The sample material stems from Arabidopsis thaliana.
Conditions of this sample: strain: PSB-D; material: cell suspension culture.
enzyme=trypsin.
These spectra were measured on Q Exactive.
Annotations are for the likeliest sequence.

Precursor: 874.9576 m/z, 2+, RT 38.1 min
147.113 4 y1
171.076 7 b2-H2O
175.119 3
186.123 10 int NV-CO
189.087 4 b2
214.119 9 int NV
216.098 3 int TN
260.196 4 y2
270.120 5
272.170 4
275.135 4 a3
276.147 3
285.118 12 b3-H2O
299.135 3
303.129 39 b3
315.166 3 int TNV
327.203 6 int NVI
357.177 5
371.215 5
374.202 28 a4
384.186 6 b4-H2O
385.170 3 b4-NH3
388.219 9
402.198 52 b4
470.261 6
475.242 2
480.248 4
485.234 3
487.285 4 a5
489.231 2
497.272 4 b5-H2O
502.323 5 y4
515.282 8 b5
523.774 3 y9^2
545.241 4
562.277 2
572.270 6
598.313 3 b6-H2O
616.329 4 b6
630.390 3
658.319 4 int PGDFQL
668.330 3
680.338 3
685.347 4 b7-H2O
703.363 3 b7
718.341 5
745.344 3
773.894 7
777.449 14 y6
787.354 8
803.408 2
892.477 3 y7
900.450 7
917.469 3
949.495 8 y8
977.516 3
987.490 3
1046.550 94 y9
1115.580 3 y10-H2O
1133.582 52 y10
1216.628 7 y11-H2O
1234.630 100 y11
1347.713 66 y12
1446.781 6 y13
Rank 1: STNVITSPGDFQLELK
Confidence: firm
Backbone bonds with an ion: 12 of 15 | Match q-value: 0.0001 | Neutral mass: 1747.901 Da | Residues the ladder does not order: S1-T2, F11-Q12, L13-E14